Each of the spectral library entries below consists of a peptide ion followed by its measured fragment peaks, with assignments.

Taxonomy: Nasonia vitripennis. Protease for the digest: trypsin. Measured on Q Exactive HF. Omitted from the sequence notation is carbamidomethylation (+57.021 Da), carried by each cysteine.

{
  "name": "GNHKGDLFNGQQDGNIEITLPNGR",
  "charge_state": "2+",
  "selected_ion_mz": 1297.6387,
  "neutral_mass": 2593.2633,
  "mz": [204.086,215.171,232.140,266.160,291.119,292.102,309.130,326.156,346.182,402.187,419.213,420.197,426.206,437.224,438.220,443.235,494.247,556.318,574.235,592.247,609.271,657.366,694.360,705.326,722.356,770.448,834.382,851.404,852.398,869.422,899.491,966.445,968.475,983.469,1012.576,1040.488,1103.504,1109.577,1126.610,1135.071,1135.561,1143.583,1151.526,1168.552,1183.639,1186.606,1203.586,1212.110,1246.085,1246.592,1269.618,1271.608,1274.594,1275.627,1279.592,1280.119,1280.607,1288.626,1289.121,1394.597,1409.704,1411.629,1426.725,1537.762,1554.774,1555.785,1582.673,1611.802,1678.739,1695.771,1708.799,1725.854,1807.809,1808.799,1824.839,1872.920,1874.884,1920.874,1937.910,1968.970,1980.944,1985.995,2020.919,2021.936,2038.945,2083.994,2101.012,2108.012,2116.960,2118.005,2124.039,2134.041,2135.031,2135.996,2141.012,2152.028,2158.040,2286.152,2288.093,2421.223],
  "intensity": [3.2,1.4,5.2,11.3,11.7,4.2,17.9,1.6,3.5,8.2,1.4,9.2,7.7,24.3,4.6,100.0,5.8,24.3,1.7,4.7,25.8,43.9,3.3,2.8,15.9,27.1,2.9,1.4,4.0,12.6,21.4,4.4,3.3,15.0,9.4,4.1,3.0,1.4,3.5,1.5,3.0,18.0,3.2,7.8,70.1,1.6,4.1,22.8,3.5,5.8,3.2,6.5,1.6,2.7,7.0,16.1,30.8,21.8,88.5,6.9,1.8,34.4,9.8,1.6,3.4,3.8,5.8,20.1,1.8,7.0,3.6,23.5,3.2,3.9,11.6,20.2,8.3,4.0,11.6,1.8,1.7,22.1,3.4,4.8,5.8,1.5,6.6,1.5,1.6,2.8,3.7,5.2,10.9,7.7,3.8,24.1,35.1,3.7,1.6,2.4],
  "ann": ["","","y2","internal HK","b3-H2O","b3-NH3","b3","","y3","","b4-H2O","b4-NH3","y4-NH3","b4","","y4","b5","y5","","b6-NH3","b6","y6","a7","b7-NH3","b7","y7","","b8-H2O","b8-NH3","b8","y8","b9-NH3","","b9","y9","b10","","y10-NH3","y10","y21-NH3^2","","y21^2","b11-NH3","b11","y11","","y22-NH3^2","y22^2","","","","","","","b12-NH3","","","precursor-H2O^2","precursor-NH3^2","b13-NH3","y13-NH3","b13","y13","y14-NH3","y14","y14+i","b15","y15","b16-NH3","b16","y16-NH3","y16","b17-NH3","b17-NH3+i","b17","y17","","b18-NH3","b18","y18-NH3","","y18","b19-H2O","b19-NH3","b19","y19-NH3","y19","","","","a20","b20-H2O","b20-NH3","","y20-NH3","b20","y20","y21","",""]
}
Confidence: 98%

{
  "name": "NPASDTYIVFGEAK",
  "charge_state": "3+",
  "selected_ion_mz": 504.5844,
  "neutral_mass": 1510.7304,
  "mz": [110.071,115.086,119.049,120.081,129.102,130.065,130.086,136.076,141.102,143.081,143.118,147.113,157.097,157.133,167.055,169.096,173.128,175.119,177.102,183.112,185.127,185.164,187.071,187.107,187.143,199.181,200.139,201.123,203.104,203.120,205.096,212.103,213.159,215.138,217.136,218.150,219.150,231.115,242.148,244.164,247.143,249.160,251.122,258.107,260.196,261.089,266.114,276.144,283.139,286.151,288.201,292.128,299.060,302.461,304.162,329.180,334.140,370.170,371.155,391.198,400.983,404.213,408.148,415.036,418.994,440.148,454.191,463.193,463.688,472.199,472.693,485.194,490.265,506.275,538.322,547.329,551.211,551.283,568.236,569.225,570.255,586.244,603.355,611.376,630.355,635.255,641.397,650.350,657.762,669.382,711.395,714.266,721.314,731.290,732.289,749.308,763.433,777.424,862.392,911.457],
  "intensity": [9.9,9.7,7.0,73.4,83.9,6.2,20.5,100.0,5.9,8.3,6.6,31.5,6.5,9.0,7.4,3.4,14.6,23.8,3.5,5.5,6.3,18.8,5.5,3.4,10.1,13.6,10.8,16.8,3.3,18.8,7.5,17.6,7.1,9.5,3.5,39.5,16.5,6.1,5.7,8.5,6.8,8.8,4.9,6.9,9.1,17.6,6.8,6.7,6.1,12.4,3.5,8.5,8.8,4.4,3.4,7.5,12.8,5.9,14.2,3.6,5.7,38.9,7.1,6.0,27.2,7.8,7.1,10.2,8.2,22.5,7.2,6.8,7.1,10.8,6.0,13.2,5.4,69.8,16.3,8.6,8.1,27.2,13.6,25.1,5.9,5.7,3.4,73.7,5.7,3.6,6.8,11.6,7.0,11.4,15.2,20.5,16.3,16.6,5.3,3.5],
  "ann": ["","","","immonium F","y1-H2O","","y1-NH3","immonium Y","internal PA-CO","","","y1","","","","internal PA","","","internal FG-CO","","","internal IV-CO","internal GE","","","","y2-H2O","y2-NH3","","","internal FG","b2","internal IV","","","y2","internal VF-CO","","","","internal VF","","","internal GEA","","","b3-NH3","y5^2","b3","","","","","","internal VFG","y3-H2O","internal FGE","b4","internal PASD","","","y4","","","","","","","","internal PASDT","","b5","","","","","","y5","b6-H2O","b6-NH3","","b6","","","","","","y6","","","","","a7","b7-H2O","b7-NH3","b7","y7","","b8",""]
}
Confidence: 99%

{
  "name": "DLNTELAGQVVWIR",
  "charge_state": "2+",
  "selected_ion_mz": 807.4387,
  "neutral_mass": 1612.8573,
  "mz": [120.081,129.102,130.065,130.086,136.075,143.117,147.112,157.133,159.092,171.149,173.129,175.119,177.102,183.112,183.149,185.128,185.164,187.144,188.103,198.087,199.107,199.143,199.180,201.123,205.096,211.143,212.103,213.085,215.137,216.097,217.134,221.128,227.101,227.175,228.133,229.117,231.097,232.140,245.076,249.123,272.169,288.202,312.155,326.170,327.128,328.111,328.186,329.184,334.139,343.160,345.141,356.144,426.198,433.209,441.197,444.210,455.208,458.225,474.281,550.263,555.238,556.234,573.248,573.349,574.360,609.325,649.336,668.330,669.313,672.420,682.858,683.360,686.328,740.348,754.405,757.371,763.442,764.434,800.478,824.427,825.429,840.456,857.498,862.497,911.461,924.498,928.534,991.555,992.545,1041.620,1071.565,1072.544,1074.585,1120.590,1121.579,1170.664,1217.643,1271.705,1273.739,1365.695],
  "intensity": [55.8,34.7,6.8,10.3,34.1,5.8,16.9,6.9,7.5,18.5,5.6,34.5,19.4,9.5,11.2,7.8,6.2,9.2,6.3,9.5,13.0,11.9,6.6,54.9,18.3,7.1,5.8,5.6,10.9,23.2,3.7,70.7,17.3,5.6,12.1,34.5,9.9,7.5,5.7,62.6,6.9,20.6,5.5,7.7,10.4,6.0,10.5,7.1,15.5,14.9,8.3,15.1,15.5,8.0,6.3,14.0,14.0,5.3,50.5,5.8,18.4,8.5,10.6,26.4,4.7,18.9,10.6,5.8,9.3,16.4,5.9,12.6,6.5,6.8,6.3,6.6,13.6,8.4,12.2,7.2,9.7,7.3,98.0,8.3,6.5,6.7,100.0,10.7,13.3,74.7,7.7,3.6,8.1,10.3,9.5,31.6,33.5,20.0,4.6,11.4],
  "ann": ["","","","","","","","internal LA-CO","immonium W","internal VV-CO","","y1","","","","internal LA","","","internal NT-CO","internal NT-H2O","","internal VV","","a2","","","","internal TE-H2O","","internal NT","","","","","internal LN","b2","internal TE","","","","","y2","","","internal NTE-H2O","","","","","b3","internal NTE","","b4-H2O","","","b4","","internal LNTE","y3","","b5-H2O","","b5","y4","","","","b6-H2O","b6-NH3","y5","","","b6","b7-NH3","","b7","","","y6","","","","y7","","","","y8","","","y9","","","","","","y10","","y11","",""]
}
Confidence: 99%